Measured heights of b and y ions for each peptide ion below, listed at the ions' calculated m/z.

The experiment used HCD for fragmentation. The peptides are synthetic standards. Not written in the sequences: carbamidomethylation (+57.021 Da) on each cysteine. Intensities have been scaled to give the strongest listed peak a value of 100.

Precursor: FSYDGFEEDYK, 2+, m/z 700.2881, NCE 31
1252.500 50 <y10> | 1165.468 76 <y9> | 1002.405 98 <y8> | 887.378 100 <y7> | 830.357 18 <y6> | 683.288 40 <y5> | 583.238 3 <y9++> | 570.219 3 <b5> |
554.246 33 <y4> | 513.198 8 <b4> | 425.203 30 <y3> | 398.171 2 <b3> | 310.176 69 <y2> | 235.108 68 <b2> | 147.113 19 <y1>

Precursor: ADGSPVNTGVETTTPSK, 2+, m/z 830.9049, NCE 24
1330.685 42 <y13> | 1233.632 7 <y12> | 1134.564 37 <y11> | 1027.469 5 <b11> | 1020.521 23 <y10> | 919.473 28 <y9> | 898.427 5 <b10> | 862.452 5 <y8> |
795.386 2 <y16++> | 763.383 14 <y7> | 742.337 7 <b8> | 737.873 5 <y15++> | 709.362 14 <y14++> | 665.846 100 <y13++> | 641.289 5 <b7> | 634.341 9 <y6> |
533.293 5 <y5> | 527.246 14 <b6> | 432.245 9 <y4> | 331.198 40 <y3> | 331.125 21 <b4> | 244.093 5 <b3> | 187.071 2 <b2>

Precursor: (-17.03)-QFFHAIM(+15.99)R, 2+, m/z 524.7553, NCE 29
874.392 6 <b7> | 790.403 2 <y6> | 727.356 12 <b6> | 643.334 23 <y5> | 614.272 29 <b5> | 543.235 59 <b4> | 506.276 100 <y4> | 469.239 2 <y7++> |
435.238 36 <y3> | 406.176 1 <b3> | 395.705 35 <y6++> | 322.171 89 <y5++> | 259.108 2 <b2> | 175.119 15 <y1>

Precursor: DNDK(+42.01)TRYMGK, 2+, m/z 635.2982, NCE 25
1123.484 23 <b9> | 1066.462 39 <b8> | 1040.519 13 <y8> | 935.422 17 <b7> | 925.492 12 <y7> | 772.358 11 <b6> | 755.387 19 <y6> | 654.339 11 <y5> |
577.785 100 <y9++> | 520.763 19 <y8++> | 515.210 3 <b4> | 498.238 9 <y4> | 468.215 3 <b7++> | 463.250 37 <y7++> | 345.104 2 <b3> | 335.175 11 <y3> |
230.077 8 <b2> | 204.134 35 <y2> | 147.113 16 <y1>

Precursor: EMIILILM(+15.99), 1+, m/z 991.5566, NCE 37
600.343 6 <b5> | 487.258 43 <b4> | 392.221 2 <y3> | 374.174 100 <b3> | 279.137 30 <y2> | 261.090 84 <b2> | 166.053 25 <y1>